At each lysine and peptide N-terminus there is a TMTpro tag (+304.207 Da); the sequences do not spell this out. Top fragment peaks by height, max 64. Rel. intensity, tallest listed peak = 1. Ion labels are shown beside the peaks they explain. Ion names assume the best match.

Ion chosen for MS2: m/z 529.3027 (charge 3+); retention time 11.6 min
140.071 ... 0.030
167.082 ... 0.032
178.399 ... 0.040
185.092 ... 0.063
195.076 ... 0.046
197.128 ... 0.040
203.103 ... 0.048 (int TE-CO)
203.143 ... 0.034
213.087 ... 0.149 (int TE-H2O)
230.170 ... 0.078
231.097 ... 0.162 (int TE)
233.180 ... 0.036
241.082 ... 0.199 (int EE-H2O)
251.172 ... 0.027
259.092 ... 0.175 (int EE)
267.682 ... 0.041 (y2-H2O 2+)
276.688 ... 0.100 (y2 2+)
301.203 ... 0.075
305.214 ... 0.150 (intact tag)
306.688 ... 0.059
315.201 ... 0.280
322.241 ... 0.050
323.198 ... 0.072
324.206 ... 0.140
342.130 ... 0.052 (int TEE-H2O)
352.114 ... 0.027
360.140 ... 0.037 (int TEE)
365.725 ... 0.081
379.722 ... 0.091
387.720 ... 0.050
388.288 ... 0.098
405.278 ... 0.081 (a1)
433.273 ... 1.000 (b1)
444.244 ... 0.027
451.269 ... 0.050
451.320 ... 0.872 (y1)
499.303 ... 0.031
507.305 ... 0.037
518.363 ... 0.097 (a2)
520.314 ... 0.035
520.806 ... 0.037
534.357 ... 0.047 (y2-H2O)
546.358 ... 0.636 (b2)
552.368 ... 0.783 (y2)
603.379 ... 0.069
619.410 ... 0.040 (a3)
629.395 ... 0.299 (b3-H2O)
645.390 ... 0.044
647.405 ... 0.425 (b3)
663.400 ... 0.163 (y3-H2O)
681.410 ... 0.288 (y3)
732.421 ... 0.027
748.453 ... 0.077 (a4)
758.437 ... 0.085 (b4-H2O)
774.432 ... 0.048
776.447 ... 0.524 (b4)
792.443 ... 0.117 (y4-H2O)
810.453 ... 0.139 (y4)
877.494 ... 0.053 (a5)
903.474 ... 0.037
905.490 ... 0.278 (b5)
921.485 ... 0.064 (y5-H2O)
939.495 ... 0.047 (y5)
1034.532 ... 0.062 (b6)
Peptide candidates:
#1 QLTEEETK	very high, 99%
Modified residues: only the fixed ones | Mass error: +0.4 ppm | Share of listed intensity explained: 79% | Bonds covered: 7 of 7 | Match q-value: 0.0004 | Source protein: 60S ribosome subunit biogenesis protein NIP7 (NIP7, Q08962) | Protein positions: 3-10 | Taxon: Saccharomyces cerevisiae | Measured neutral mass: 1584.886 Da

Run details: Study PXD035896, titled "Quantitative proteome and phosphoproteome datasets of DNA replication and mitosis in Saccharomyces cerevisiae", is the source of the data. In terms of species, the sample is from Saccharomyces cerevisiae. Recorded for this sample: strain: W303; material: cells; genotype: wild type; medium: YEPD (yeast extract, peptone, glucose); method: TMT isobaric labelling. Cleaved with trypsin. These are HCD spectra.